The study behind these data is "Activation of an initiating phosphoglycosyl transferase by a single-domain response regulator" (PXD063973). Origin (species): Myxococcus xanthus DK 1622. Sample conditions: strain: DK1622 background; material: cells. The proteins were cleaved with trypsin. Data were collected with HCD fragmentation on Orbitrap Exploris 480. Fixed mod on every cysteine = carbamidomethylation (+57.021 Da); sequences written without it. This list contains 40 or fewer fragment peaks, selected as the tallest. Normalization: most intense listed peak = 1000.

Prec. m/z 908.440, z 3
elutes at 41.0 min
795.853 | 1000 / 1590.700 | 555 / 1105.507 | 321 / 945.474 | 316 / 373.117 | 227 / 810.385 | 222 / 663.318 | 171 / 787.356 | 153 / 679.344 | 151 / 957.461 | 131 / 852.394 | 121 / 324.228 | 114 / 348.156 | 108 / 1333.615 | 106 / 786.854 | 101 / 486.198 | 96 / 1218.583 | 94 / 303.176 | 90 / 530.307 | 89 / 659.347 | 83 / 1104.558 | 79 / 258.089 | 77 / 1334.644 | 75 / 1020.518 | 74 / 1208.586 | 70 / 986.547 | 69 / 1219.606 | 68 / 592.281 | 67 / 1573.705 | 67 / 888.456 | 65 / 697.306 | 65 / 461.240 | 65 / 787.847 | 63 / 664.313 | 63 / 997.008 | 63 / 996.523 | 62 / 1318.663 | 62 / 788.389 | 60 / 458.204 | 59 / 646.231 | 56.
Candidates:
1. FAELMAFPIIPCDLCGTQENLQR (confidence 99%)
Modifications: only the fixed ones; Molecular formula: C119H187N31O36S3; Calculated monoisotopic mass: 2722.2917 Da; Intensity explained: 81%; Cleavages seen: 15 of 22; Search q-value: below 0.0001; From protein: tRNA-cytidine(32) 2-sulfurtransferase (ttcA, Q1CZQ8); Protein's organism: Myxococcus xanthus; Observed mass: 2722.298 Da
Fragment assignments:
  258.09 int. PC
  303.18 y2
  324.23 int. PII
  348.16 b3
  373.12 int. PCD
  461.24 b4
  486.20 int. IPCD
  530.31 y4
  592.28 b5
  646.23 int. PCDLC
  659.35 y5
  663.32 b6
  786.85 y13-18^2+
  787.36 y13-18^2+ iso1
  795.85 y13^2+
  810.39 b7
  852.39 y14^2+
  888.46 y7
  945.47 y8
  957.46 y16^2+
  1020.52 b9
  1105.51 y9
  1218.58 y10
  1333.62 y11
  1590.70 y13